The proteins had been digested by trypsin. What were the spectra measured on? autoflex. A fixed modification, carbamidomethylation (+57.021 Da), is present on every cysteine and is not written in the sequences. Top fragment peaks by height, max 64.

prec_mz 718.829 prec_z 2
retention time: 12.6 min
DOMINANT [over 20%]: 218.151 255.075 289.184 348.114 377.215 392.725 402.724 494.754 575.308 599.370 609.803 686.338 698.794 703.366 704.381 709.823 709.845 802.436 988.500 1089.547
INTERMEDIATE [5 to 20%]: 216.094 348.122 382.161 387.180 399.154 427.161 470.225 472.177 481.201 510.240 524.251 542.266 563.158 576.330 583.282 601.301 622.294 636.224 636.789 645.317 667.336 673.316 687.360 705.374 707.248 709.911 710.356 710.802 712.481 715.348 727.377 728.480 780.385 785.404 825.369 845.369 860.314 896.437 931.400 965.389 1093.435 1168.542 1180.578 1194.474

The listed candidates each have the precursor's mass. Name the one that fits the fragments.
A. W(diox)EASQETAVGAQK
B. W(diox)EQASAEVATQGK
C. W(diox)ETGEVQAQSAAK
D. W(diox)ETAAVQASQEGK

Option C. The number of matched b and y ions is 3 for A, 3 for B, 10 for C and 5 for D.

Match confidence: 0.85
Ions assigned: {"218.151": "y2", "289.184": "y3", "348.122": "b2", "392.725": "y8-H2O(2+)", "494.754": "y10(2+)", "575.308": "y6", "609.803": "y12(2+)", "686.338": "y7-NH3", "703.366": "y7", "709.823": "precursor-H2O(2+)", "785.404": "y8-NH3", "802.436": "y8", "988.500": "y10", "1089.547": "y11"}